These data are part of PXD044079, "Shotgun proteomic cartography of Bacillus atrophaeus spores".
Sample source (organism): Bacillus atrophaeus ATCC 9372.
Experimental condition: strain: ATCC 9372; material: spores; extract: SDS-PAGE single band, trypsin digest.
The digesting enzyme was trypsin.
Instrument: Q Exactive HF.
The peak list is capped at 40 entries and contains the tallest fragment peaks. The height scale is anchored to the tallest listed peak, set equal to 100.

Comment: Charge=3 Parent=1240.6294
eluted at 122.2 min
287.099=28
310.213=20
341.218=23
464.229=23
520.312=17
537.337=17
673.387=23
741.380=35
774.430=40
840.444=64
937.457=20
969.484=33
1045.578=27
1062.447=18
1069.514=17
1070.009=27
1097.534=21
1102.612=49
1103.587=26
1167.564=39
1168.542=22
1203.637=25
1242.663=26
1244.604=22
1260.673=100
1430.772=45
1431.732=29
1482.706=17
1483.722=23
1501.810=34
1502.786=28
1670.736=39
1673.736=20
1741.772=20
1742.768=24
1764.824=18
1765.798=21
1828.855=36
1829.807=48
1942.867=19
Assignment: [Gln->pyro-Glu]-QTTGKEIVEQFGEDQLDAFVAGIGTGGTITGAGEVLK 90%
Modifications: cyclisation to pyroglutamate on the N-terminus | Precursor mass error: +2.3 ppm | Explained intensity: 52% | Bond coverage: 14 of 36 | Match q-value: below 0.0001 | Taxon: Bacillus atrophaeus | Precursor neutral mass: 3718.866 Da
Fragment matches: y(7) at 673.387 | y(8) at 774.430 | y(11) at 1045.578 | y(12) at 1102.612 | y(13) at 1203.637 | y(14) at 1260.673 | y(16) at 1430.772 | y(17) at 1501.810 | b(7) at 741.380 | b(8) at 840.444 | b(9) at 969.484 | b(10) at 1097.534 | b(11) at 1244.604 | b(15) at 1673.736 | y(14)-H2O at 1242.663 | y(29)-H2O²⁺ at 1431.732 | internal VAGI at 341.218